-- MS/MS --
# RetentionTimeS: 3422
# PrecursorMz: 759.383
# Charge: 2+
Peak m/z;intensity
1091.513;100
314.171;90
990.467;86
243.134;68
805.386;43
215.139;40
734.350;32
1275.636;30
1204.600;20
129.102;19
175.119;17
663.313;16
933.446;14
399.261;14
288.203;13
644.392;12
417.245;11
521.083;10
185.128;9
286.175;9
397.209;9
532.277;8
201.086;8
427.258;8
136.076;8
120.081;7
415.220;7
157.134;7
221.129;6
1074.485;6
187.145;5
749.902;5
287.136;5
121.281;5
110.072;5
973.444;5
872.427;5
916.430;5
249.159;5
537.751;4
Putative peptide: IEALTGQAAMDELR (confident)
Bond coverage: 12 of 13
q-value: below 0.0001
From protein: Alanine--tRNA ligase (alaS, A1AZL6)
Order not shown by the fragments: I1-E2
Fragment ions: internal AL-CO = 157.134, y1 = 175.119, internal AL = 185.128, internal EA = 201.086, a2 = 215.139, b2 = 243.134, a3 = 286.175, internal TGQ = 287.136, y2 = 288.203, b3 = 314.171, a4 = 399.261, internal EALT = 415.220, y3 = 417.245, b4 = 427.258, y4 = 532.277, y10-NH3²⁺ = 537.751, y5 = 663.313, y6 = 734.350, y7 = 805.386, y8 = 933.446, y9-NH3 = 973.444, y9 = 990.467, y10-NH3 = 1074.485, y10 = 1091.513, y11 = 1204.600, y12 = 1275.636

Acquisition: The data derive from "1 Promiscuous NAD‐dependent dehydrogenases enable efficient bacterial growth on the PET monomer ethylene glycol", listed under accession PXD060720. The sample was prepared from Paracoccus denitrificans SD1. The sample: material: cells. Digestion of the proteins employed trypsin. Acquired on Orbitrap Exploris 480 with HCD.